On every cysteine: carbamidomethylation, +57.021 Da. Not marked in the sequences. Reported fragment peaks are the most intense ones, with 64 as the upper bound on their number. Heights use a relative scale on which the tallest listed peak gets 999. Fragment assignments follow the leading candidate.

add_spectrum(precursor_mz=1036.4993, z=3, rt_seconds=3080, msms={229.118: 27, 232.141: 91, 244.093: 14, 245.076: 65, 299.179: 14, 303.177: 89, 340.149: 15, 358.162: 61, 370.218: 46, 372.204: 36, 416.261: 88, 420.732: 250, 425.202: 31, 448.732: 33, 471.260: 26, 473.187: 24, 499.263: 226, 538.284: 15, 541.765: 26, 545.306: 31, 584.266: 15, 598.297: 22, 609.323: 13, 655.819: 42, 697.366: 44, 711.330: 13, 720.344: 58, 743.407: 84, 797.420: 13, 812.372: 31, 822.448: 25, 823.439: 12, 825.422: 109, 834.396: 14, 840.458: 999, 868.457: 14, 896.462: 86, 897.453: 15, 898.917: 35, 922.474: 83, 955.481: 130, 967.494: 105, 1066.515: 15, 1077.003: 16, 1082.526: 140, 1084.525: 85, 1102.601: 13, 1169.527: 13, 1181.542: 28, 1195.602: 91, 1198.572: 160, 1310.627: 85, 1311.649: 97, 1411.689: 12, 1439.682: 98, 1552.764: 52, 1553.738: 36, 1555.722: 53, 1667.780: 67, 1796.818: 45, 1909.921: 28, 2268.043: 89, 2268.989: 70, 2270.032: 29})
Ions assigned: 232.141 (y2) | 303.177 (y3) | 416.261 (y4) | 545.306 (y5) | 743.407 (y7) | 372.204 (y7^2+) | 840.458 (y8) | 420.732 (y8^2+) | 955.481 (y9) | 1084.525 (y10) | 1198.572 (y11) | 1311.649 (y12) | 1555.722 (y14) | 299.179 (b3) | 370.218 (b4) | 499.263 (b5) | 697.366 (b7) | 825.422 (b8) | 896.462 (b9) | 448.732 (b9^2+) | 967.494 (b10) | 1082.526 (b11) | 541.765 (b11^2+) | 1195.602 (b12) | 598.297 (b12^2+) | 1310.627 (b13) | 655.819 (b13^2+) | 1439.682 (b14) | 720.344 (b14^2+) | 1552.764 (b15) | 1667.780 (b16) | 834.396 (b16^2+) | 1796.818 (b17) | 898.917 (b17^2+) | 1909.921 (b18) | 1077.003 (b20^2+) | 2268.043 (b21) | 822.448 (y8-H2O) | 823.439 (y8-NH3) | 1066.515 (y10-H2O) | 1181.542 (y11-NH3) | 711.330 (b14-H2O^2+) | 797.420 (a8) | 868.457 (a9) | 229.118 (int(DL)) | 244.093 (int(NE)) | 245.076 (int(DE)) | 340.149 (int(LDE-H2O)) | 358.162 (int(LDE)) | 425.202 (int(PPTE)) | 473.187 (int(DLDE)) | 538.284 (int(PPTEL)) | 584.266 (int(PTQAAD)) | 609.323 (int(PPTELA))
Candidate peptides:
1) RAAAEPTQAADLDELDELNEDPPTELAGR (firm, 99%)
Modified residues: none; Bonds covered: 23 of 28; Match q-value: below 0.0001; Protein: FHA domain-containing protein (FRAAL6296, Q0RCA8); Organism: Frankia alni; Order not fixed by the main ion series: R1-A3, P6-T7, P23-T24, G28-R29

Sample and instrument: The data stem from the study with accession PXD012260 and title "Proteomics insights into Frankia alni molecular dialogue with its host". The sample derives from Frankia alni ACN14a. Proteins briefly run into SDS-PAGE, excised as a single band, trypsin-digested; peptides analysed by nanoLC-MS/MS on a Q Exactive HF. The sample: strain: ACN14a. Enzyme: trypsin.